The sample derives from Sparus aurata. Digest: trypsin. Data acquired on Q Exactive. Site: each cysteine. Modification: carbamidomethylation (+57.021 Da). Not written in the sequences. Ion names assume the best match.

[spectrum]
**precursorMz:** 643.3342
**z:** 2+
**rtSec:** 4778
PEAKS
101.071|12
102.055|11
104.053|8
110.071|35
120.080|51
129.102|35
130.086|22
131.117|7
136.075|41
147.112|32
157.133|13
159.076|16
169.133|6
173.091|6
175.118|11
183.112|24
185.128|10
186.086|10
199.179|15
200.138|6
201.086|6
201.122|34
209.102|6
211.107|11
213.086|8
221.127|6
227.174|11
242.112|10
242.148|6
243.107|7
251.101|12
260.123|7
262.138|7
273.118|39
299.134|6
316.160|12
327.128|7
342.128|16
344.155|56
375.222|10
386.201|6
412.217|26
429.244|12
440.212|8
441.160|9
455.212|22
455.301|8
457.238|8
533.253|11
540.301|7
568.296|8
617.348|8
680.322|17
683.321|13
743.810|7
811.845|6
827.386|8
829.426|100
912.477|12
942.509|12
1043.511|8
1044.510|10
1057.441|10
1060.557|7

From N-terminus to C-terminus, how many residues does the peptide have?
Residue count: 12.

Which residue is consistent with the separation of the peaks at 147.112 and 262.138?
A residue mass of 115.027, that of aspartate (D), matches the observed gap of 115.026.

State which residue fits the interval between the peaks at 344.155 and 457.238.
Difference 113.083, in line with leucine or isoleucine (L/I) (residue mass 113.084).

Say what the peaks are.
147.112 (y1+); 262.138 (y2+); 375.222 (y3+); 617.348 (y5+); 829.426 (y7+); 942.509 (y8+); 159.076 (b2+); 273.118 (b3+); 344.155 (b4+); 457.238 (b5+); 129.102 (y1-H2O+); 130.086 (y1-NH3+); 327.128 (b4-NH3+); 440.212 (b5-NH3+); 316.160 (a4+); 429.244 (a5+); 243.107 (internal-GNA); 342.128 (internal-PDE); 455.212 (internal-IPDE); 568.296 (internal-PDELL); 683.321 (internal-PDELLD); 102.055 (imm E)

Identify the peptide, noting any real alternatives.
{"TGNAIPDELLDK": "99%"}
Likely interfering peptide: EVDDFFEQEK, charge 2, m/z 643.28; its peaks: 533.253 (y4+); 680.322 (y5+); 827.386 (y6+); 1057.441 (y8+)